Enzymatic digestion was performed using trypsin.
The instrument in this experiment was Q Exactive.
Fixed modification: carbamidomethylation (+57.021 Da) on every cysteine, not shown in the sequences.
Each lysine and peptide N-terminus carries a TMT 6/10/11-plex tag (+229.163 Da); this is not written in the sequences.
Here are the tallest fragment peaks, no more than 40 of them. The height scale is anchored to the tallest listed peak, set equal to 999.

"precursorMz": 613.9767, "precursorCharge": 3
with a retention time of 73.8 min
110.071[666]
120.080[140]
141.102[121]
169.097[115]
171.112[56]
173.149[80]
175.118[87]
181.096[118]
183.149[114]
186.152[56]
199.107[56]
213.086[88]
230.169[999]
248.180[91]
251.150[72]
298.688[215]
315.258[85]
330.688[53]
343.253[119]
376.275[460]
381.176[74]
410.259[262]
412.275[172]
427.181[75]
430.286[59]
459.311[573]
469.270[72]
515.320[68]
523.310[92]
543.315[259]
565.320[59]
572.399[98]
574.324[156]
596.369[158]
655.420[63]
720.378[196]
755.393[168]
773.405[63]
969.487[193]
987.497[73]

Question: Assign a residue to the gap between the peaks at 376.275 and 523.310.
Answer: The spacing of 147.035 matches methionine (M) with oxidation, whose residue mass is 147.035.

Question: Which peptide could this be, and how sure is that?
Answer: IS[Phospho]MPDVDLHM[Oxidation]K (confidence 99%)

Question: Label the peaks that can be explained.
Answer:
  110.071 imm H
  230.169 whole tag
  298.688 y3-CH4SO++
  315.258 a1
  330.688 y3++
  343.253 b1
  376.275 y1
  412.275 b2-H3PO4
  427.181 internal PDVD
  459.311 y2-CH4SO
  523.310 y2
  543.315 b3-H3PO4
  596.369 y3-CH4SO
  755.393 b5-H3PO4
  969.487 b7-H3PO4

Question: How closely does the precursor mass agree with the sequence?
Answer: Computed m/z 613.9765, giving +0.3 ppm error.